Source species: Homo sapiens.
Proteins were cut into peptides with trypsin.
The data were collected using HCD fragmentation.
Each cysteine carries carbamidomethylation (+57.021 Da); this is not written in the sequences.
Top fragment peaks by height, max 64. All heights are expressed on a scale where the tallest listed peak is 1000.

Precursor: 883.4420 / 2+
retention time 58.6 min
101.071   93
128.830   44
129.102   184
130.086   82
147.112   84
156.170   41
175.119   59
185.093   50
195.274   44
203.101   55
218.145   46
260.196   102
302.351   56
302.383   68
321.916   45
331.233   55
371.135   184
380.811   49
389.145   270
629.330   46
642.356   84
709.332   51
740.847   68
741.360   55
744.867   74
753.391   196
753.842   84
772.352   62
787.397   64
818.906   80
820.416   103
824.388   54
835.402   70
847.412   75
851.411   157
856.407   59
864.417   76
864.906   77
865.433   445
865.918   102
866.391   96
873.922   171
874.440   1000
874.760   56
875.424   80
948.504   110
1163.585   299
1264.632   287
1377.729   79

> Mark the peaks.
[(147.112, "y1"), (260.196, "y2"), (331.233, "y3"), (820.416, "y7"), (948.504, "y8"), (1163.585, "y10"), (1264.632, "y11"), (1377.729, "y12"), (753.391, "y13++"), (818.906, "y14++"), (389.145, "b3"), (753.842, "b13++"), (129.102, "y1-H2O"), (130.086, "y1-NH3"), (371.135, "b3-H2O"), (709.332, "b12-H2O++"), (874.440, "p-H2O++"), (101.071, "Q immonium")]

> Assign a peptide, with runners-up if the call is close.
{"EMQLTSQKQTMEALK": 0.99}

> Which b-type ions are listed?
b3 and b13.

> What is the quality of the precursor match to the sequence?
Referenced to the computed m/z of 883.4448, the error is -3.1 ppm.

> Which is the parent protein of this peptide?
Citron Rho-interacting kinase (CIT, O14578), residues 1002 to 1016.

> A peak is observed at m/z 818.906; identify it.
What appears at m/z 818.906 is y14++, namely the last 14 residues (MQLTSQKQTMEALK), charge 2+.